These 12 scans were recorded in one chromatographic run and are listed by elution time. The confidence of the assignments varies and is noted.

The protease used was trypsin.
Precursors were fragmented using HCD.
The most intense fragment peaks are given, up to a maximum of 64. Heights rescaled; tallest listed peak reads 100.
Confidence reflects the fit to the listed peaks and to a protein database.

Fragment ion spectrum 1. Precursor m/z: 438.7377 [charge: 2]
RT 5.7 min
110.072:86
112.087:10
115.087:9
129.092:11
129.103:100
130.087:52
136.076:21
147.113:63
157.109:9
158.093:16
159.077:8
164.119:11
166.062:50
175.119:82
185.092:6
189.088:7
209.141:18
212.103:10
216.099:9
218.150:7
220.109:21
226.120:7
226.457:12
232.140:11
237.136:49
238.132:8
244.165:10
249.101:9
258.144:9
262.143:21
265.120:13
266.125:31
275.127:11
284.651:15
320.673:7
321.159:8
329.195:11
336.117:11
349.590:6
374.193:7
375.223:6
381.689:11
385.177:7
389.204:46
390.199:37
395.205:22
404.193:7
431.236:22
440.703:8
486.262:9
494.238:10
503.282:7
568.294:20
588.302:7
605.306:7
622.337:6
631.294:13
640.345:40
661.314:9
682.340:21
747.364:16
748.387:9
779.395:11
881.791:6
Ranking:
1) VHHQLDK 0.95
Modifications: none | Calculated mass: 875.4613 Da | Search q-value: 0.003
Labelled peaks: immonium H 110.072; y1-18 129.103; y1-17 130.087; y1 147.113; a2 209.141; b2 237.136; y2 262.143; y5^2+ 320.673; b3 374.193; y3 375.223; y6^2+ 389.204; y4-17 486.262; int HQLD 494.238; y4 503.282; y5-18 622.337; y5 640.345

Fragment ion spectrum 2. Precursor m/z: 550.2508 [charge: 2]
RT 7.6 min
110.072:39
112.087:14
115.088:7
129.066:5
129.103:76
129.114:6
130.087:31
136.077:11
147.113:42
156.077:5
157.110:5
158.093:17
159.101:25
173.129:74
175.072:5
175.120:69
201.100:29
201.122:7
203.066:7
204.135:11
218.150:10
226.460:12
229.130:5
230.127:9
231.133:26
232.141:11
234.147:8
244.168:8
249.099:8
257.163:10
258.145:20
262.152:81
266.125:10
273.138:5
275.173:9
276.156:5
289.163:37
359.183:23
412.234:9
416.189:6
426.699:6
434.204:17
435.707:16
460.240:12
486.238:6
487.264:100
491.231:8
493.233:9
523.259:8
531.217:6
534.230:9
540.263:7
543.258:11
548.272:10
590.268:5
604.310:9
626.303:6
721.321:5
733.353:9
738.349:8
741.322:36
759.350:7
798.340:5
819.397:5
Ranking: no confident match

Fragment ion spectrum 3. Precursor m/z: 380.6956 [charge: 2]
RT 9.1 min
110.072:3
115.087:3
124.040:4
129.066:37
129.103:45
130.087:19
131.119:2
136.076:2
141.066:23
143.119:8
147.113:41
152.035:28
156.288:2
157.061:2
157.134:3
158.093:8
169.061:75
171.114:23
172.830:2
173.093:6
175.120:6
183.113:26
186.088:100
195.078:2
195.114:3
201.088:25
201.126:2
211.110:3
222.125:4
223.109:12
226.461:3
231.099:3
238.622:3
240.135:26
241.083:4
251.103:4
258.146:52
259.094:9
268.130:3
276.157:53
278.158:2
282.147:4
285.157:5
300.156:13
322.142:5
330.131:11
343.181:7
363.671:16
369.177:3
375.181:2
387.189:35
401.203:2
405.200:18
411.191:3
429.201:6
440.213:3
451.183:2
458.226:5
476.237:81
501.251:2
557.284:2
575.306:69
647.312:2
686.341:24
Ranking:
1) GQVAEEK 0.75
2) something else 0.25
Labelled peaks: y1-18 129.103; y1-17 130.087; int VA-28 143.119; y1 147.113; a2 158.093; b2-17 169.061; int VA 171.114; int AE-28 173.093; b2 186.088; int AE 201.088; int EE-28 231.099; y4^2+ 238.622; int EE-18 241.083; y2-18 258.146; int EE 259.094; b3-17 268.130; y2 276.157; int VAE-18 282.147; b3 285.157; int VAE 300.156; int AEE 330.131; y6-18^2+ 343.181; y3-18 387.189; y3 405.200; int VAEE 429.201; y4-18 458.226; y4 476.237; y5 575.306; y6-17 686.341

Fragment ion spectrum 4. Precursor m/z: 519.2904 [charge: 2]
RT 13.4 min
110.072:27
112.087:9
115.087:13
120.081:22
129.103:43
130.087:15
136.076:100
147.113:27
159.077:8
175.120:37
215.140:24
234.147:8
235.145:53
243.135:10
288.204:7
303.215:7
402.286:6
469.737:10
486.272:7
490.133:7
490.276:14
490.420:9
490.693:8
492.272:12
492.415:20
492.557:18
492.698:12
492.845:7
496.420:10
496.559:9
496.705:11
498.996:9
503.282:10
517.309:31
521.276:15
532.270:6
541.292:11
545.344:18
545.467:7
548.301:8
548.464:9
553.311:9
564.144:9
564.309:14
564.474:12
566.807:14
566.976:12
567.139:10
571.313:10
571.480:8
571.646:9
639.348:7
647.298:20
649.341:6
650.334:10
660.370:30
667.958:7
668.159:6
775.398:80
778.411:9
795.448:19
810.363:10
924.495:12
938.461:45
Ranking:
1) IEGVNHLQK 0.70
2) something else 0.30
Labelled peaks: immonium H 110.072; y1-18 129.103; y1-17 130.087; y1 147.113; a2 215.140; b2 243.135; y5 639.348; b6 650.334; y7-17 778.411; y7 795.448; y8 924.495

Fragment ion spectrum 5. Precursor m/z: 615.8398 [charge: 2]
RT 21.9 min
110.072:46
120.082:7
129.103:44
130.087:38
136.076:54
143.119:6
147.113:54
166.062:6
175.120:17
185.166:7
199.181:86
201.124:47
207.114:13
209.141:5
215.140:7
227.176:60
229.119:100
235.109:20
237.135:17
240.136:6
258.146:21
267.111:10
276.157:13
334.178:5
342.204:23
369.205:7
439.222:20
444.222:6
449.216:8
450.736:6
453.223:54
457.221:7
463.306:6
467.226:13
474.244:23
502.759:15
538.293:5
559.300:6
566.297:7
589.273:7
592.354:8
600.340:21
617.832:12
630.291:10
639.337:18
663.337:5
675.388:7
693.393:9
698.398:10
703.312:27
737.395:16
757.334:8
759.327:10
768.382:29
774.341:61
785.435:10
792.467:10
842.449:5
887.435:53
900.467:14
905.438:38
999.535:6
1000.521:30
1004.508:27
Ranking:
1) LLVHETVYEK 0.99
Modifications: none | Calculated mass: 1229.6656 Da | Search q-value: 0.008
Labelled peaks: immonium H 110.072; y1-18 129.103; y1-17 130.087; immonium Y 136.076; y1 147.113; a2 199.181; int TV 201.124; int VH-28 209.141; b2 227.176; int VH 237.135; y2-18 258.146; int HE 267.111; y2 276.157; y3 439.222; y7-18^2+ 444.222; y7^2+ 453.223; b4 463.306; int VHET 467.226; y8^2+ 502.759; y4 538.293; y9^2+ 559.300; b5 592.354; y5 639.337; b6-18 675.388; b6 693.393; y6 768.382; b7 792.467; y7-18 887.435; y7 905.438; y8 1004.508
Another precursor seems to contribute: VEIIANDQGNR (2+), giving y1 175.120; b2 229.119; b3 342.204; y4 474.244; y5 589.273; y6 703.312; y9 1000.521

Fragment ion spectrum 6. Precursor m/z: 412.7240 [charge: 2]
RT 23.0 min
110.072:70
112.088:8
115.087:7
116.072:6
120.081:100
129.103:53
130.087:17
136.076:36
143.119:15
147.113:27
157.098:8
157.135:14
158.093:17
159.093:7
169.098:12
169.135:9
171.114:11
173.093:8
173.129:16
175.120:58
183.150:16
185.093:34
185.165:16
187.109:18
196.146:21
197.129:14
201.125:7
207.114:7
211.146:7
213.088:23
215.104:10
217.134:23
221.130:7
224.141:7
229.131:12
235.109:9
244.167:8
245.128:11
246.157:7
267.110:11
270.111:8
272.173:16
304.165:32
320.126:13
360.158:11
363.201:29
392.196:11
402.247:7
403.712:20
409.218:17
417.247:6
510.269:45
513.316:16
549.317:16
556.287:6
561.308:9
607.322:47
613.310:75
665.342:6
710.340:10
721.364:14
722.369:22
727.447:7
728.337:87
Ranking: unknown

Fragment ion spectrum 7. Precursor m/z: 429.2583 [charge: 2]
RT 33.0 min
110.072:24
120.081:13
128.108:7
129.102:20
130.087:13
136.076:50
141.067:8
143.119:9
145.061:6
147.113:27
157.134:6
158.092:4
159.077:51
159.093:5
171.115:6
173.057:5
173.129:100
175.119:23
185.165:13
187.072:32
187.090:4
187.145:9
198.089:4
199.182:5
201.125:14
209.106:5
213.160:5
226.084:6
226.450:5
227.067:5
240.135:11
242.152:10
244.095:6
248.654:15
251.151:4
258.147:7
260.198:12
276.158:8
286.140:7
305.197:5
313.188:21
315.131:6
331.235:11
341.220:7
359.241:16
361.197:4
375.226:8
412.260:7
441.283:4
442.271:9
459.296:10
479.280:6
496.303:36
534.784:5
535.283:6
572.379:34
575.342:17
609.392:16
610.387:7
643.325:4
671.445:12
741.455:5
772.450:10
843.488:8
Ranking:
1) DAVIQALK 0.95
Modifications: none | Calculated mass: 856.5018 Da | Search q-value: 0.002
Labelled peaks: y1-18 129.102; y1-17 130.087; y1 147.113; a2 159.077; b2 187.072; a3 258.147; y2 260.198; b3 286.140; int IQA 313.188; y3 331.235; int VIQ 341.220; int AVIQ 412.260; y4-18 441.283; y4-17 442.271; y4 459.296; y5 572.379; y6 671.445
Another precursor seems to contribute: SIQDAYIHAIR (3+), giving y1 175.119; b2 201.125; y3 359.241; y4 496.303; y6 772.450; y7 843.488

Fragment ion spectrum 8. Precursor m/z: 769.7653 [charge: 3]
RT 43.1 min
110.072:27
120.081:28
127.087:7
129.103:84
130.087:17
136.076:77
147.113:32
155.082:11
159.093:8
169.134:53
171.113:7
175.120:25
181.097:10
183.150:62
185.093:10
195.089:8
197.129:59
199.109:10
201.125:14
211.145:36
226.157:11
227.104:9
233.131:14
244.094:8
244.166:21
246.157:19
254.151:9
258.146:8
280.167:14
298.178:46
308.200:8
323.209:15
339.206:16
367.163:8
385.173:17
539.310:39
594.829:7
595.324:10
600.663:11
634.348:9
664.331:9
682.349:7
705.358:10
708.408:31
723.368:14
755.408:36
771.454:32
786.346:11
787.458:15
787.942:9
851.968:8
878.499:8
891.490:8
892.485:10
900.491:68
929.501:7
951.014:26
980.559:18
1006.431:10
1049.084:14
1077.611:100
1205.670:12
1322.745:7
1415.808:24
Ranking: unidentified

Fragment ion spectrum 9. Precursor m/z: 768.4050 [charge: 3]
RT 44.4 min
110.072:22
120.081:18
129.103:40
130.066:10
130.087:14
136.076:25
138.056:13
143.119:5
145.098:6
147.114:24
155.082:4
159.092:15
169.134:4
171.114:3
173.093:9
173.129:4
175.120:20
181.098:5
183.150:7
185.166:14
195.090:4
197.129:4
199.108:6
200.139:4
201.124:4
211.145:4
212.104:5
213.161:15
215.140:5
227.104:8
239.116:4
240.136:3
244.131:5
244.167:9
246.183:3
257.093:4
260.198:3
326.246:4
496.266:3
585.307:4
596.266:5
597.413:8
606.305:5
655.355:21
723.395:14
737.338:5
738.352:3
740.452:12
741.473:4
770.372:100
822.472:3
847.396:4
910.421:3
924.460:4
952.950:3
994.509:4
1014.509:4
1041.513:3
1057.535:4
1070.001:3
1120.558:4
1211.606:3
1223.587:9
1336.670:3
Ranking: no peptide assigned

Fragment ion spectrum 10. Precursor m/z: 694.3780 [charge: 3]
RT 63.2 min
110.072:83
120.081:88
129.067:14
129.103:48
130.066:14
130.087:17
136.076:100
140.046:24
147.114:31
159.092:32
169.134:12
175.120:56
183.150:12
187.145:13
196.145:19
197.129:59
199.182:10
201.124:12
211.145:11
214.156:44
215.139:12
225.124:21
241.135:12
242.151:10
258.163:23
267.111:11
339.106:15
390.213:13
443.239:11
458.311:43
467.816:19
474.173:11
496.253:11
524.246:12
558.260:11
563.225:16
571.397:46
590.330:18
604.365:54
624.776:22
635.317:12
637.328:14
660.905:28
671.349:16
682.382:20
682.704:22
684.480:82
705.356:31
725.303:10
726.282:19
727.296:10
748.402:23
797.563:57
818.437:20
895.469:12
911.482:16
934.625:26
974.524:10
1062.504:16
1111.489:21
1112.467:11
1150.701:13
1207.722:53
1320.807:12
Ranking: no reliable match

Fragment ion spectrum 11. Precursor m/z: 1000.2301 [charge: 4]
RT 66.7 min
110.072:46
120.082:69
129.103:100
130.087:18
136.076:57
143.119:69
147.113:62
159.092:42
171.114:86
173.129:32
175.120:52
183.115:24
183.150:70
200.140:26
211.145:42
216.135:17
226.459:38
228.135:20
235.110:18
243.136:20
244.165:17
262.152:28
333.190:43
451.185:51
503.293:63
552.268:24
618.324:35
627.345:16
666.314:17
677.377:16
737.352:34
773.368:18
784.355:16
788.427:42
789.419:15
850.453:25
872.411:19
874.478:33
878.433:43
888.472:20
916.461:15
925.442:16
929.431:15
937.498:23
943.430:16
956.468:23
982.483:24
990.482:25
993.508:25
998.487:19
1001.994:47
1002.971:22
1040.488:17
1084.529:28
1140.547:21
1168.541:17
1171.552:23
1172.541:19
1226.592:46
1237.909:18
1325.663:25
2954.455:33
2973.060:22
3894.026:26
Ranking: not identified

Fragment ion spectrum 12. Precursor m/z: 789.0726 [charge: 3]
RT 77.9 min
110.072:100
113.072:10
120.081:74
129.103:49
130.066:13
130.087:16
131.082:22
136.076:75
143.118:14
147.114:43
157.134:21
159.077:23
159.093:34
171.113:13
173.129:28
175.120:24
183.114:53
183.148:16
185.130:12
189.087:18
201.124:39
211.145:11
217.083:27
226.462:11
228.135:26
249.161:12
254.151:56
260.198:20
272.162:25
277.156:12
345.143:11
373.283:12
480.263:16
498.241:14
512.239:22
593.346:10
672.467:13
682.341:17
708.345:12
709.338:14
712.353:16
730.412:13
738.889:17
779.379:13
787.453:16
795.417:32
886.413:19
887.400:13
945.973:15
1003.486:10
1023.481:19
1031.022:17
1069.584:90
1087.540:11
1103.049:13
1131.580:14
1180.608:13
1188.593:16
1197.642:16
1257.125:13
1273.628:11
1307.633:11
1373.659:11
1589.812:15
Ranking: not identified